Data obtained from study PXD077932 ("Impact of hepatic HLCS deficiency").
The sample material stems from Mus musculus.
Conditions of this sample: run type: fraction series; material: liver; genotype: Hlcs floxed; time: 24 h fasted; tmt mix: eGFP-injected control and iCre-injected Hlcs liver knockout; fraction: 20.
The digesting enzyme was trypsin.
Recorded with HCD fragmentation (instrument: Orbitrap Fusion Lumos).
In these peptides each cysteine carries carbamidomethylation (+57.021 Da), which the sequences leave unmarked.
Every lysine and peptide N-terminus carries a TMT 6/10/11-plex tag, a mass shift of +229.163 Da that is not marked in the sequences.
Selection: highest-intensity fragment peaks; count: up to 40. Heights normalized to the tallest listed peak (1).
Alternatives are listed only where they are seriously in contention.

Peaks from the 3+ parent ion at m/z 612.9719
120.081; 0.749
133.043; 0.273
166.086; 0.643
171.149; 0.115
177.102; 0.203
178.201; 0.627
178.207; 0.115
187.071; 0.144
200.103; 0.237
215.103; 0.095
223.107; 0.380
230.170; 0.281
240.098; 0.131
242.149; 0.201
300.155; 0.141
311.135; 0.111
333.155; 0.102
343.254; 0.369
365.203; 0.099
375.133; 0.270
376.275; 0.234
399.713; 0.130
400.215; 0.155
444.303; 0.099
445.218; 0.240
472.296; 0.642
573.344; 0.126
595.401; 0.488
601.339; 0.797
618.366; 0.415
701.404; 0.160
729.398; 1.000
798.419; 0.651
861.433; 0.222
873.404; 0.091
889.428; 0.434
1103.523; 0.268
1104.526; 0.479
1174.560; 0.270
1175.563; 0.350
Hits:
* LEEQCVDALQAQGF (prob. 99%)
Monoisotopic mass: 1835.8927 Da | Precursor error: +0.7 ppm | Explained intensity: 66% | From protein: 5-oxoprolinase (Oplah, Q8K010) | Species: Mus musculus | Precursor neutral mass: 1835.894 Da | Residues whose order the peaks leave open: V6-D7, L9-Q12
Explained peaks: 729.398 (b_4), 601.339 (b_3), 120.081 (imm. F), 166.086 (y_1), 472.296 (b_2), 889.428 (b_5), 223.107 (y_2), 343.254 (b_1), 1175.563 (b_8 isotope), 230.170 (tag ion), 133.043 (imm. C(cam)), 375.133 (internal-CVD), 1174.560 (b_8), 1103.523 (b_7), 200.103 (internal-QA), 861.433 (a_5), 242.149 (internal-LQ), 701.404 (a_4), 187.071 (internal-DA), 300.155 (internal-DAL), 573.344 (a_3), 333.155 (y_3-H2O), 444.303 (a_2), 215.103 (internal-VD)